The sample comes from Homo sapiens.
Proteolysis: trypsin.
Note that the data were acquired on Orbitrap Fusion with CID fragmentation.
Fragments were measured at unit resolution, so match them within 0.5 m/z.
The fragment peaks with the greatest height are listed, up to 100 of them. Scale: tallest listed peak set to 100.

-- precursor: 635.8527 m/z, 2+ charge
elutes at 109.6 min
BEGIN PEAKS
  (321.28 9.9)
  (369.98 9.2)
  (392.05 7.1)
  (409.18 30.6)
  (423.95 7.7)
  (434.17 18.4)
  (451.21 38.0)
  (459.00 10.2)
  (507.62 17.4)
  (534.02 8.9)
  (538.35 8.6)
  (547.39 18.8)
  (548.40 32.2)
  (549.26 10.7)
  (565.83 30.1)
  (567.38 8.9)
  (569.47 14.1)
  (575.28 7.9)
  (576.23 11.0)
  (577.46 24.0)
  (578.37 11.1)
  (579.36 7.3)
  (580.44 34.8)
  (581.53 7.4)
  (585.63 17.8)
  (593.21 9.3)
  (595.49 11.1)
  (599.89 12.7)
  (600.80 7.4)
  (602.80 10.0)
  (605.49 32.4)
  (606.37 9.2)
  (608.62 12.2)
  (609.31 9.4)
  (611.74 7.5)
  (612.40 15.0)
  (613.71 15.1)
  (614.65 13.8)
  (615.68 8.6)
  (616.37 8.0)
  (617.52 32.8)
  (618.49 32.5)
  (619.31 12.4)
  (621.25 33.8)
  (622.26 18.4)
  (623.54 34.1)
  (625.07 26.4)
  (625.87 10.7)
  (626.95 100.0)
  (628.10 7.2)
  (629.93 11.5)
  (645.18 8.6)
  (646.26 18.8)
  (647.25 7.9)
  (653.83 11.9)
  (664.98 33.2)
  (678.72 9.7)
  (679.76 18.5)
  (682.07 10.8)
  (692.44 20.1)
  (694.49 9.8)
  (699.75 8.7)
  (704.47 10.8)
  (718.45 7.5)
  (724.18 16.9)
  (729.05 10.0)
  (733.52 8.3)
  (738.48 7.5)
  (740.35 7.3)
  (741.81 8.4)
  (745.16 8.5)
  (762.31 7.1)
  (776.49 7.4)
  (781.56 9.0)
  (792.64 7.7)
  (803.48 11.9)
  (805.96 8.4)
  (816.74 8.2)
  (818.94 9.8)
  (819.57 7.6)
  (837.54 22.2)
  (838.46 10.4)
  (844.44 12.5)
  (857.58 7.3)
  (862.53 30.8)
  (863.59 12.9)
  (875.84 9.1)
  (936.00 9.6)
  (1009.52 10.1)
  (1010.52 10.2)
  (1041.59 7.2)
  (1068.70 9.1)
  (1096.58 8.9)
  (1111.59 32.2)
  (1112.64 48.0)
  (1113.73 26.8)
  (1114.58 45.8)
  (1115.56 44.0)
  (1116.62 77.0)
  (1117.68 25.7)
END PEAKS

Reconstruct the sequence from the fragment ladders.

The 2+ precursor at m/z 635.8527 corresponds to a neutral mass of 1269.691 Da.

y ladder, starting at 19.018 for water plus a proton, read from the C-terminus:
y? 409.18: +390.16 = a gap of unknown composition
y? 538.35: +129.17 = E
y? 837.54: +299.19 = possibly L/I + W
Difference between MH+ and the last y ion: 433.16 = E with the terminal +304.21

b series, read from the N-terminus, starting from a proton (1.007):
b1 434.17: +433.16 = E with the terminal +304.21
b2 547.39: +113.22 = L/I
b3 646.26: +98.87 = V
b4 733.52: +87.26 = S
b5 862.53: +129.01 = E
b6 1009.52: +146.99 = F
b7 1096.58: +87.06 = S
The gap from the last b ion to the whole peptide (MH+, less water) is 156.11, which corresponds to R

Matched to (tmtpro)-ELVSEFSR, 1269.689 Da calc. Note that the steps do not separate L from I.

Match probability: 99%
Peak assignments:
y3: 409.18
b1: 434.17
y4: 538.35
b2: 547.39
p-H2O²⁺: 626.95
b3: 646.26
b3 M+1: 647.25
b4: 733.52
y7-H2O: 819.57
y7: 837.54
y7 M+1: 838.46
b5-H2O: 844.44
b5: 862.53
b5 M+1: 863.59
b6: 1009.52
b7: 1096.58